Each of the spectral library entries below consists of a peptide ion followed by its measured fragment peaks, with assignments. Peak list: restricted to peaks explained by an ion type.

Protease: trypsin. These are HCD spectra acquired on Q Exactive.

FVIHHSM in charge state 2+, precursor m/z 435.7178
<pre>
104.0534=872 <immonium M>
110.0718=2783 <immonium H>
120.0812=10000 <immonium F>
150.0583=684 <y1>
219.1497=6704 <a2>
225.0994=942 <int. HS>
237.0915=519 <y2>
247.1455=1411 <b2>
251.1504=756 <int. IH>
275.1266=1193 <int. HH>
312.6496=627 <y5^2>
356.1392=1273 <y3-H2O>
362.1839=553 <y6^2>
374.1497=3906 <y3>
388.2087=1525 <int. IHH>
475.2420=272 <int. IHHS>
493.1960=304 <y4-H2O>
511.2057=1740 <y4>
606.2794=527 <y5-H2O>
624.2952=1956 <y5>
723.3633=733 <y6>
</pre>
Est. probability: 99%